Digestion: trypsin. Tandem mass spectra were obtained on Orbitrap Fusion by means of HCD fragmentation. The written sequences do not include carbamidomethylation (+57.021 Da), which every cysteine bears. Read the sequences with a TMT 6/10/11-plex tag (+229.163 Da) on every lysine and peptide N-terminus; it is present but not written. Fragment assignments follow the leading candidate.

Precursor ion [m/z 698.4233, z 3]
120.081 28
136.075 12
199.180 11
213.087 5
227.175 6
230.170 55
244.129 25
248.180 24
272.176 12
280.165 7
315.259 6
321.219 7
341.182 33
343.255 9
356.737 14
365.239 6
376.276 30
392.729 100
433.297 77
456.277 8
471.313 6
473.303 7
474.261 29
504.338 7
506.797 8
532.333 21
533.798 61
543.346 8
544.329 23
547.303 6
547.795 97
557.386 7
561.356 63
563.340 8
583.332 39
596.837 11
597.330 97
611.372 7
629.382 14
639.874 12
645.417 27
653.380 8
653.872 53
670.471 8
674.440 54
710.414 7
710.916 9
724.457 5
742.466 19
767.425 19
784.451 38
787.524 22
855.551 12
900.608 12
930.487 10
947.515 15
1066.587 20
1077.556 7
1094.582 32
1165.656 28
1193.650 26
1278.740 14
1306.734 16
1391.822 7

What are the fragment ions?
120.081 immonium F, 136.075 immonium Y, 199.180 internal LL-28, 227.175 internal LL, 230.170 intact tag, 376.276 y(1), 392.729 b(5)^2+, 433.297 y(2), 456.277 b(2)-17, 473.303 b(2), 474.261 b(6)^2+, 543.346 y(3)-18, 544.329 y(3)-17, 547.795 b(7)^2+, 561.356 y(3), 597.330 b(8)^2+, 653.872 b(9)^2+, 674.440 y(4), 710.414 b(10)^2+, 710.916 b(10)^2+ 13C, 767.425 b(5)-17, 784.451 b(5), 787.524 y(5), 900.608 y(6), 930.487 b(6)-17, 947.515 b(6), 1066.587 a(7), 1077.556 b(7)-17, 1094.582 b(7), 1165.656 a(8), 1193.650 b(8), 1278.740 a(9), 1306.734 b(9)

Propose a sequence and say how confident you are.
#1 SRPVDYFVLLLQGK (secure)